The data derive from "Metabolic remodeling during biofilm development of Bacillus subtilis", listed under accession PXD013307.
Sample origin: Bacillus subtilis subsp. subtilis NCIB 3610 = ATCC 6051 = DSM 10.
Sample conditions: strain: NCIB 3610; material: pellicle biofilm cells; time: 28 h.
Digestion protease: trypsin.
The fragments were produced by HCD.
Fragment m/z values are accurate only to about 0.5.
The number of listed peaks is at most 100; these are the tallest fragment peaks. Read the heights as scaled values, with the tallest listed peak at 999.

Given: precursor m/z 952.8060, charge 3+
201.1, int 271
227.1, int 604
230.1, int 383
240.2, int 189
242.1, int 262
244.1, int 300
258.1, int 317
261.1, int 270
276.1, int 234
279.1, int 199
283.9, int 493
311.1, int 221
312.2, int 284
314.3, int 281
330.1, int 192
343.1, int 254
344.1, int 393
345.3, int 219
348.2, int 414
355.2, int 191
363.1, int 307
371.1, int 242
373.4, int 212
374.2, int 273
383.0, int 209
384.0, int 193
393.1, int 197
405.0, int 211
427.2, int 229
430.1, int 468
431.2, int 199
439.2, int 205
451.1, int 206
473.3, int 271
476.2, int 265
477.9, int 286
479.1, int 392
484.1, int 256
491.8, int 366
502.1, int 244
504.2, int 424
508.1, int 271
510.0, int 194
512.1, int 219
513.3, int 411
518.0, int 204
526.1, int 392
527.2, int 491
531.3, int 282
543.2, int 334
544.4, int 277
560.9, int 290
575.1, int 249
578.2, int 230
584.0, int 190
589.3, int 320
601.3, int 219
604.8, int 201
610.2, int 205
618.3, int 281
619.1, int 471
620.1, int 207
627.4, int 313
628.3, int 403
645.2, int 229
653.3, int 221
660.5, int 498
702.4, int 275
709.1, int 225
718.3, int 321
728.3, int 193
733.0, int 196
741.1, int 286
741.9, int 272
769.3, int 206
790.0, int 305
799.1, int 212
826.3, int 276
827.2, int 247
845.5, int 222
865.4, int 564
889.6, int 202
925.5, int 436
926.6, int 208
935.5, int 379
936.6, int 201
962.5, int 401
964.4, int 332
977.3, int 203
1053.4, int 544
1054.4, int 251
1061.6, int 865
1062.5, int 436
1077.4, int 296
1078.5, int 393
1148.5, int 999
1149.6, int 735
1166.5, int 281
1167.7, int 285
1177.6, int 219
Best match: PTDGHGGFGVGALSLDNISPVFVDVEEK (confidence 99%)
Formula: C127H194N32O43
Theoretical neutral mass: 2855.3978 Da
Mass error: -0.6 ppm
Share of listed intensity explained: 34%
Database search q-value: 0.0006
Protein: Uncharacterized protein YwhD (ywhD, P70996)
Taxon: Bacillus subtilis
Neutral mass: 2855.396 Da
Residues whose order the peaks leave open: P1-G4, G6-F8, L15-I18, V25-E26, E27-K28
Annotated peaks: y10 (1148.5), y9 (1061.6), y10 isotope (1149.6), y7 (865.4), b12 (1053.4), b12++ (527.2), y5 (619.1), y9 isotope (1062.5), b10 (925.5), y4 (504.2), b11++ (491.8), y8 (964.4), y6 (718.3), b14++ (627.4), y9++ (531.3), b13 (1166.5), b14-H2O++ (618.3), b9 (826.3), b5 (508.1), a4 (343.1), b12 isotope (1054.4), b4 (371.1), y2 (276.1), y5-H2O (601.3), b10 isotope (926.6), y5 isotope (620.1), b8 (769.3)